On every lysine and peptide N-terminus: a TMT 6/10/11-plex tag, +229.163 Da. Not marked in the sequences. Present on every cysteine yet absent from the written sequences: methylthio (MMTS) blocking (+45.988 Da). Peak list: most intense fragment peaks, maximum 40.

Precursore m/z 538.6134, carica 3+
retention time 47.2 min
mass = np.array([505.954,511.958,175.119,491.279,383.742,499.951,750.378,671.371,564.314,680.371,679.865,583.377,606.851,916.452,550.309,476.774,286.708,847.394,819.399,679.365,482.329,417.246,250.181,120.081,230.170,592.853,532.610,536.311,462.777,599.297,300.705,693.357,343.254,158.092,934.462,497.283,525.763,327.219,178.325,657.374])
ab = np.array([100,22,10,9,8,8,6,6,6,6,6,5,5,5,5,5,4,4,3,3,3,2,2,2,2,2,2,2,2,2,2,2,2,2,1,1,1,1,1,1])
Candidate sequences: {"IRTPS(ph)GEFLER": 0.75, "IRT(ph)PSGEFLER": 0.20}
The fragments leave the site open.
Source protein: FAS-associated factor 1 (Faf1, P54731) | Residues: 577-587 | Precursor neutral mass: 1612.818 Da
Fragment matches under the best match: p-H3PO4+++ 505.954 | y1 175.119 | b5-H3PO4++ 383.742 | y6 750.378 | b10-H3PO4++ 671.371 | y4 564.314 | b3-NH3 583.377 | b9-H3PO4++ 606.851 | y8-H3PO4 916.452 | b8-H3PO4++ 550.309 | b7-H3PO4++ 476.774 | y7-H3PO4 819.399 | b2-NH3 482.329 | y3 417.246 | b2++ 250.181 | imm(F) 120.081 | whole tag 230.170 | p-H2O+++ 532.610 | b8++ 599.297 | b3++ 300.705 | y5 693.357 | b1 343.254 | y1-NH3 158.092 | b7++ 525.763

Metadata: The origin of the sample is Mus musculus. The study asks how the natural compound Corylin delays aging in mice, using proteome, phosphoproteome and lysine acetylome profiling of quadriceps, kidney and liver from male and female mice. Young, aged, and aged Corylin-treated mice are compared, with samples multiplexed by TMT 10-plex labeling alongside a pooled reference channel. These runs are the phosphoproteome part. Enzymatic digestion was performed using trypsin. Tandem mass spectra were obtained on Orbitrap Fusion Lumos.